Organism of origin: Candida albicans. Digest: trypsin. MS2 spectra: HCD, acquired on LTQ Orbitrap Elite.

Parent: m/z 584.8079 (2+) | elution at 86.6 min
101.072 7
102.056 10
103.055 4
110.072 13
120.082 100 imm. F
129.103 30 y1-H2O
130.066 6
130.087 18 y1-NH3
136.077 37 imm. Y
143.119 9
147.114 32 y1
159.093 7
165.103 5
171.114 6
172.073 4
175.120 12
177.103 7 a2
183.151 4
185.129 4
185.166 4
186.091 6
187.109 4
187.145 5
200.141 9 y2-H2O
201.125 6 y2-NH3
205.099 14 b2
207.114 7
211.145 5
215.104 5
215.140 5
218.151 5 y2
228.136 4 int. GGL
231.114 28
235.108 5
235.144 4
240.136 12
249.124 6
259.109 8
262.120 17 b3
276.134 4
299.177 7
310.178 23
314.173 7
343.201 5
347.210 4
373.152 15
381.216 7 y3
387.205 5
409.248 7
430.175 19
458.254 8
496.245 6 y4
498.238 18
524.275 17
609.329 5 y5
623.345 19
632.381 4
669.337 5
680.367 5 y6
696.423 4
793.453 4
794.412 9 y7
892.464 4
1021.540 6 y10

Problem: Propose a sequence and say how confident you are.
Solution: FGGLNALDYAK
Posterior probability: 99%
Other possibilities: none

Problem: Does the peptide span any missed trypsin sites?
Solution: No missed sites.

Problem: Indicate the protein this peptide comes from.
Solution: Alcohol dehydrogenase-like N-terminal domain-containing protein (CAALFM_CR07780WA, A0A1D8PTL3), residues 152 to 162.

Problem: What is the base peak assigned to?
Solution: The ion observed at m/z 120.082 is imm. F. It represents the immonium ion of phenylalanine.

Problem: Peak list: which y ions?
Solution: y1, y2, y3, y4, y5, y6, y7 and y10.